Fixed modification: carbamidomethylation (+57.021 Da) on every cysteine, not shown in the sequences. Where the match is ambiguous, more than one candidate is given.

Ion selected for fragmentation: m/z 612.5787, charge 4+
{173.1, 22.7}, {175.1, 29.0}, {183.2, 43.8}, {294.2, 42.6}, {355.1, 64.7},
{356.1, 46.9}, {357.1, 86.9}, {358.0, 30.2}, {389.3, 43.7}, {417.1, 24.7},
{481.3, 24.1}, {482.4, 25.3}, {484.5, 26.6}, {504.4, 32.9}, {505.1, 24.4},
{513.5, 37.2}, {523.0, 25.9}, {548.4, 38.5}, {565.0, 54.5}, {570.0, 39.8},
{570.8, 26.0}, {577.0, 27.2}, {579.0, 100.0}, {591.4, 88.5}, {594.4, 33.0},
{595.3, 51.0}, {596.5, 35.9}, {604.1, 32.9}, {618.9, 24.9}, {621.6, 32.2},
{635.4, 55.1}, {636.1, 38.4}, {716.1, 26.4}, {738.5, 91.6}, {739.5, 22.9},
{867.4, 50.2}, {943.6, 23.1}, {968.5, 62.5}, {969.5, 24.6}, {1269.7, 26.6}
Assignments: 175.1 is y(1) +R, 389.3 is y(3) +IT, 504.4 is y(4) +D, 591.4 is y(5) +S, 738.5 is y(6) +F, 867.4 is y(7) +E, 968.5 is y(8) +T, 579.0 is b(11)++, 1269.7 is b(12) +L, 635.4 is b(12)++, 739.5 is y(6) 13C, 969.5 is y(8) 13C
ID: LTGNFKHASSILPITEFSDITR
Confidence in the match: 90%
PTMs: none; Formula: C110H175N29O34; Precursor mass error: +0.0 ppm; Intensity explained: 38%; Backbone bonds with an ion: 9 of 21; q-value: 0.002; Protein match: Lamina-associated polypeptide 2, isoforms beta/delta/epsilon/gamma (Tmpo, Q61029); Protein positions: 297-318; Species: Mus musculus; Observed mass: 2446.286 Da; Order not fixed by the main ion series: L1-I11, P13-I14, I20-T21

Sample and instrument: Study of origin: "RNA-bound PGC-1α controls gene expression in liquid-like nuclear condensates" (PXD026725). The sample originates from Mus musculus. The proteins had been digested by trypsin. Fragment tolerance: 0.5 m/z.